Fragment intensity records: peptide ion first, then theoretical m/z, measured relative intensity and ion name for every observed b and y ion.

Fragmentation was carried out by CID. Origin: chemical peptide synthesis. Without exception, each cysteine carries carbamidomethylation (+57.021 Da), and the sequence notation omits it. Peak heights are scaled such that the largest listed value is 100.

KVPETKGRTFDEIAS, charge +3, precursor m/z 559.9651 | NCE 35
```
177.09 = 5% y2
228.17 = 6% b2
278.16 = 1% b5 2+
290.17 = 1% y3
325.22 = 1% b3
342.21 = 1% b6 2+
419.21 = 2% y4
448.77 = 1% b8 2+
454.27 = 6% b4
469.73 = 1% y8 2+
498.24 = 3% y9 2+
499.29 = 1% b9 2+
534.24 = 1% y5
555.31 = 1% b5
572.83 = 2% b10 2+
612.81 = 8% y11 2+
630.34 = 11% b11 2+
677.34 = 1% y12 2+
681.31 = 1% y6
683.41 = 2% b6
694.86 = 24% b12 2+
725.86 = 99% y13 2+
740.43 = 1% b7
751.40 = 78% b13 2+
775.40 = 30% y14 2+
782.36 = 1% y7
786.92 = 100% b14 2+
896.53 = 1% b8
995.48 = 1% y9
1224.62 = 1% y11
1259.67 = 1% b11
1353.66 = 1% y12
```

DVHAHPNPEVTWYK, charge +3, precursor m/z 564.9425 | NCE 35
```
212.10 = 16% b4 2+
215.10 = 3% b2
280.63 = 1% b5 2+
299.16 = 1% y4 2+
310.18 = 5% y2
329.16 = 5% b6 2+
352.16 = 13% b3
386.18 = 61% b7 2+
413.21 = 1% y6 2+
423.20 = 22% b4
434.71 = 3% b8 2+
461.74 = 96% y7 2+
496.26 = 5% y3
499.23 = 18% b9 2+
518.76 = 6% y8 2+
548.76 = 9% b10 2+
560.26 = 2% b5
597.30 = 16% y4
599.29 = 3% b11 2+
635.81 = 7% y10 2+
657.31 = 3% b6
671.33 = 27% y11 2+
692.33 = 3% b12 2+
696.37 = 20% y5
739.86 = 53% y12 2+
771.35 = 30% b7
773.86 = 13% b13 2+
789.40 = 2% y13 2+
825.41 = 6% y6
868.41 = 1% b8
922.47 = 100% y7
997.45 = 1% b9
1036.51 = 2% y8
1096.52 = 1% b10
1133.56 = 6% y9
1197.56 = 1% b11
1270.62 = 1% y10
1383.64 = 1% b12
```

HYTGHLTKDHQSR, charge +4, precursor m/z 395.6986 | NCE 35
```
131.58 = 1% y2 2+
151.07 = 2% b2 2+
175.12 = 3% y1
176.43 = 1% y4 3+
195.61 = 4% y3 2+
199.42 = 1% b5 3+
230.10 = 3% b4 2+
237.12 = 4% b6 3+
257.47 = 1% y6 3+
262.15 = 19% y2
264.14 = 62% y4 2+
270.80 = 1% b7 3+
291.15 = 1% y7 3+
298.63 = 100% b5 2+
301.13 = 19% b2
313.50 = 1% b8 3+
321.65 = 6% y5 2+
328.85 = 17% y8 3+
351.84 = 11% b9 3+
355.17 = 21% b6 2+
374.53 = 22% y9 3+
385.70 = 35% y6 2+
390.21 = 38% y3
397.53 = 1% b10 3+
402.18 = 1% b3
405.70 = 2% b7 2+
427.22 = 62% y11 3+
436.22 = 92% y7 2+
440.21 = 12% b11 3+
459.20 = 38% b4
469.75 = 20% b8 2+
481.58 = 89% y12 3+
492.76 = 75% y8 2+
527.26 = 43% b9 2+
527.27 = 43% y4
561.29 = 2% y9 2+
589.80 = 10% y10 2+
595.79 = 7% b10 2+
596.26 = 39% b5
640.33 = 4% y11 2+
642.30 = 9% y5
709.34 = 1% b6
770.39 = 2% y6
810.39 = 1% b7
871.44 = 1% y7
938.48 = 1% b8
1053.51 = 1% b9
```

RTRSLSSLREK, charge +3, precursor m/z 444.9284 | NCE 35
```
138.58 = 1% y2 2+
147.11 = 26% y1
207.63 = 70% b3 2+
216.63 = 6% y3 2+
251.15 = 56% b4 2+
258.16 = 33% b2
276.16 = 19% y2
307.69 = 25% b5 2+
316.69 = 25% y5 2+
351.21 = 44% b6 2+
360.21 = 26% y6 2+
394.72 = 46% b7 2+
414.26 = 14% b3
432.26 = 100% y3
451.26 = 54% b8 2+
529.31 = 68% b9 2+
538.31 = 30% y9 2+
545.34 = 95% y4
588.84 = 48% y10 2+
614.37 = 23% b5
632.37 = 44% y5
701.41 = 12% b6
719.40 = 50% y6
832.49 = 24% y7
901.52 = 2% b8
919.52 = 14% y8
1075.62 = 1% y9
```

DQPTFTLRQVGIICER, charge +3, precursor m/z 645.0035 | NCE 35
```
244.09 = 6% b2
289.14 = 1% y4 2+
304.16 = 1% y2
341.15 = 1% b3
345.68 = 1% y5 2+
374.19 = 1% y6 2+
423.73 = 1% y7 2+
442.19 = 1% b4
464.19 = 2% y3
480.25 = 1% b8 2+
487.76 = 1% y8 2+
544.28 = 4% b9 2+
565.81 = 2% y9 2+
577.28 = 3% y4
589.26 = 1% b5
593.81 = 9% b10 2+
622.33 = 4% b11 2+
622.35 = 4% y10 2+
672.87 = 2% y11 2+
678.87 = 4% b12 2+
690.31 = 2% b6
690.36 = 2% y5
746.41 = 2% y12 2+
747.38 = 10% y6
796.93 = 2% y13 2+
803.39 = 1% b7
815.42 = 1% b14 2+
845.46 = 100% y14 2+
846.45 = 10% y7
959.49 = 1% b8
974.51 = 1% y8
1087.55 = 1% b9
1130.61 = 1% y9
1186.62 = 1% b10
1243.64 = 1% b11
1243.69 = 1% y10
```

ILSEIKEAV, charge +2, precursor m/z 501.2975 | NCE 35
```
189.12 = 2% y2
227.18 = 29% b2
280.18 = 1% y5 2+
314.21 = 4% b3
318.17 = 1% y3
342.72 = 1% b6 2+
344.70 = 1% y6 2+
388.21 = 3% y7 2+
407.24 = 1% b7 2+
442.76 = 8% b8 2+
443.25 = 9% b4
444.76 = 3% y8 2+
446.26 = 8% y4
556.33 = 6% b5
559.34 = 12% y5
684.43 = 1% b6
688.39 = 6% y6
775.42 = 100% y7
813.47 = 4% b7
884.51 = 15% b8
888.50 = 3% y8
```

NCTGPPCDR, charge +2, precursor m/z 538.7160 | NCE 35
```
175.12 = 3% y1
275.08 = 66% b2
290.15 = 2% y2
322.64 = 6% y5 2+
351.16 = 1% y6 2+
376.13 = 14% b3
401.68 = 1% y7 2+
433.15 = 20% b4
450.18 = 6% y3
481.69 = 23% y8 2+
530.20 = 62% b5
547.23 = 12% y4
627.26 = 3% b6
644.28 = 87% y5
701.30 = 87% y6
802.35 = 100% y7
902.31 = 5% b8
962.38 = 1% y8
```